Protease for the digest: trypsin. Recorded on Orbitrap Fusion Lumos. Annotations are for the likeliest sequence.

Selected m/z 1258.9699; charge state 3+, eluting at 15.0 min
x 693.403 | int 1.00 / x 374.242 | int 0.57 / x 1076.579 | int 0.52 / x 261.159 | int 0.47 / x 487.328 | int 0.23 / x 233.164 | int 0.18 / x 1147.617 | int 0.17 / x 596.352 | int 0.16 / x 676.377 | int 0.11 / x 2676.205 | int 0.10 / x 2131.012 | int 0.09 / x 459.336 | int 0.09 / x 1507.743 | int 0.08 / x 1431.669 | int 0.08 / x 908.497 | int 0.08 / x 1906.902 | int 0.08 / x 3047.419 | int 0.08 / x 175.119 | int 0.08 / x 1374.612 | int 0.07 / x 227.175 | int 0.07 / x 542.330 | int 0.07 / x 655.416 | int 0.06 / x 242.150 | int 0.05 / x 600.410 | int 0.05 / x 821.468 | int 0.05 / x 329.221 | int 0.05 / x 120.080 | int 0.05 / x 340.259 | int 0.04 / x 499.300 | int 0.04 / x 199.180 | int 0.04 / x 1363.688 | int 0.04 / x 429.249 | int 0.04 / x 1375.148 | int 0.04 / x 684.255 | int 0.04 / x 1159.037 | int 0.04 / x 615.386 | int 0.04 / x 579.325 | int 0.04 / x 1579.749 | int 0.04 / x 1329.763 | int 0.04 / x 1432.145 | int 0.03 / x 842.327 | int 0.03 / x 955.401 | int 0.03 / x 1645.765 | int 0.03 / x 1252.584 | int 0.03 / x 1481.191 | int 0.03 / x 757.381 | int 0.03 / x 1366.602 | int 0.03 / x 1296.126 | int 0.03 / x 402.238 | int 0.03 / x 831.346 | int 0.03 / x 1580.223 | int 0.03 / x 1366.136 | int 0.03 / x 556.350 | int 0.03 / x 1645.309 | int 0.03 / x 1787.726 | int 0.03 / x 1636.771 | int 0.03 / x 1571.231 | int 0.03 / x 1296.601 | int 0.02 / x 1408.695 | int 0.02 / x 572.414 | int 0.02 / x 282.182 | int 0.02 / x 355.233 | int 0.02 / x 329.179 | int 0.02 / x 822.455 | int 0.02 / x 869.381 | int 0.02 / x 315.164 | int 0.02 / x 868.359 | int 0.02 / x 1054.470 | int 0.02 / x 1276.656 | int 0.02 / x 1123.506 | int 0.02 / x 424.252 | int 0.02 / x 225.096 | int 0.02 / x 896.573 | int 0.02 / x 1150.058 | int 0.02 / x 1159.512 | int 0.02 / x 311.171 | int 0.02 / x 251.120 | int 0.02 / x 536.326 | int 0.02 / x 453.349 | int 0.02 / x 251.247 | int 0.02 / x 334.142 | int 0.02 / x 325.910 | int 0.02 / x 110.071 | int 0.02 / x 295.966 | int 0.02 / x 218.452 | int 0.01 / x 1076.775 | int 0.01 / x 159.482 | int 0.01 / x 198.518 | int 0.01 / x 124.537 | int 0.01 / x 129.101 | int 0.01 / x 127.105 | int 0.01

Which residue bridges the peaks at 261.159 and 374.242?
Gap 113.083: leucine or isoleucine (L/I), residue mass 113.084.

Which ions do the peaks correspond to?
175.119 = y_1 | 402.238 = y_3 | 499.300 = y_4 | 596.352 = y_5 | 693.403 = y_6 | 821.468 = y_7 | 908.497 = y_8 | 1076.579 = y_10 | 1147.617 = y_11 | 1276.656 = y_12 | 1363.688 = y_13 | 1507.743 = y_15 | 1906.902 = y_19 | 2131.012 = y_21 | 1123.506 = y_22²⁺ | 1159.037 = y_23²⁺ | 1374.612 = y_28²⁺ | 3047.419 = y_31 | 261.159 = b_2 | 374.242 = b_3 | 487.328 = b_4 | 600.410 = b_5 | 579.325 = y_5-NH3 | 676.377 = y_6-NH3 | 1579.749 = y_32-NH3²⁺ | 233.164 = a_2 | 572.414 = a_5 | 199.180 = int. LL-CO | 225.096 = int. HS | 227.175 = int. LL | 242.150 = int. IQ | 311.171 = int. IQS-H2O | 315.164 = int. QSV | 329.179 = int. IQS | 340.259 = int. LLI | 355.233 = int. LIQ | 110.071 = immonium H | 120.080 = immonium F

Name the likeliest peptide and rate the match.
IFLLIQSVLASSADADHSPSSQGSSEAPASQPPPQVR - high, 99%

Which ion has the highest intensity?
The identity of the m/z 693.403 peak is y_6: the last 6 residues (PPPQVR), charge 1+.

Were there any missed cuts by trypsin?
Missed sites: 0.

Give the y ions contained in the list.
y1, y3, y4, y5, y6, y7, y8, y10, y11, y12, y13, y15, y19, y21, y22, y23, y28 and y31.

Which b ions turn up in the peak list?
b2, b3, b4 and b5.